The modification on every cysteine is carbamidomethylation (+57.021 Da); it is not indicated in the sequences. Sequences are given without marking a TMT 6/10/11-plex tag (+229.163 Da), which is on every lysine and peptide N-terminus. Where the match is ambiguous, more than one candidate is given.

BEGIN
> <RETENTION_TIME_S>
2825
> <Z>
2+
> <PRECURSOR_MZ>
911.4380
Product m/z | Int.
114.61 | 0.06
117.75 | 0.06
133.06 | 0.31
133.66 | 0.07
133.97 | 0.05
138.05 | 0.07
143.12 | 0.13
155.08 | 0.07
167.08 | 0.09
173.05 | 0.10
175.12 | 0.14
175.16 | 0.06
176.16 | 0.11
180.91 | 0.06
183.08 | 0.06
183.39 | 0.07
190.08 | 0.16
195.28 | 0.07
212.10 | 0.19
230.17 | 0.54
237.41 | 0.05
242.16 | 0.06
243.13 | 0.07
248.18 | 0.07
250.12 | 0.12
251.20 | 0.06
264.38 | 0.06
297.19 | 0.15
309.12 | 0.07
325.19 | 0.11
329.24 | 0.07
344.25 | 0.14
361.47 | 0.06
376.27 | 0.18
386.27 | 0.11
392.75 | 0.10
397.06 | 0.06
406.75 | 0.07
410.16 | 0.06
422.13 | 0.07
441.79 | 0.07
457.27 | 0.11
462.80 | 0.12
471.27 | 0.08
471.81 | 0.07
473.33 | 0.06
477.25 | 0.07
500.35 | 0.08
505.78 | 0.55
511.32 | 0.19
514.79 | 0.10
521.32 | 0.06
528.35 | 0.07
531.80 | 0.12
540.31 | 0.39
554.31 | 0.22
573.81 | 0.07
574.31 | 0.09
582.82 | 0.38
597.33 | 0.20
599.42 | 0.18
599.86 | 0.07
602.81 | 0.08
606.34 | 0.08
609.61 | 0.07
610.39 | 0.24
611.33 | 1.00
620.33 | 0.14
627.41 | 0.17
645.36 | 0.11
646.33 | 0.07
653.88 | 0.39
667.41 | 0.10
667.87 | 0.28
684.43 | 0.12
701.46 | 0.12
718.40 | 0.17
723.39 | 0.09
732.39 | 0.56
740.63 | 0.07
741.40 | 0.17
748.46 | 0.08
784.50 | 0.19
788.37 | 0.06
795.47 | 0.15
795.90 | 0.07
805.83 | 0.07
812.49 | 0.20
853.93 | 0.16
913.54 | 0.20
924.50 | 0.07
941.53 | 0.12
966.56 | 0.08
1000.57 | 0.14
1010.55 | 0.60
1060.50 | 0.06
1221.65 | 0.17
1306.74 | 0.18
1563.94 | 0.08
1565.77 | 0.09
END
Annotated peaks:
y1 +N: 133.06
y2 +G: 190.08
b1 +R: 386.27
b3 +AA: 528.35
b4 +V: 627.41
b5 +G: 684.43
b6 +Q: 812.49
b7 +E: 941.53
y2-17: 173.05
b3-17: 511.32
b4-17: 610.39
b5-17: 667.41
b6-17: 795.47
b7-17: 924.50
b8-98: 1010.55
b8-98^2: 505.78
b9-98^2: 554.31
b10-98^2: 582.82
b11-98: 1221.65
b11-98^2: 611.33
b12-98^2: 667.87
b13-98^2: 732.39
a3: 500.35
a4: 599.42
a6: 784.50
a7: 913.54
int. PG: 155.08
int. PGG: 212.10
int. LE: 243.13
int. PGGL: 325.19
tag ion: 230.17
Leading candidate: RAAVGQES[+79.9663]PGGLEAGN (0.99)
PTMs: phosphorylation on S8 | Share of listed intensity explained: 52% | Bond coverage: 8 of 15 | Source protein: Sister chromatid cohesion protein PDS5 homolog A (PDS5A, Q29RF7) | Organism: Homo sapiens | Observed mass: 1820.861 Da | Residues the ladder does not order: S8-A14

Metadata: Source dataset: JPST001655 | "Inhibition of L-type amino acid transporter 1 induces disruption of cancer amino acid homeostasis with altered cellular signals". Organism(s): Homo sapiens. Phosphoproteomics of three human biliary tract cancer cell lines treated briefly with the LAT1 inhibitor JPH203 versus untreated controls. Cells were treated for 15 or 30 minutes to find immediate phosphorylation signaling changes. Cleavage enzyme: trypsin. Measurements were performed with Q Exactive as the instrument.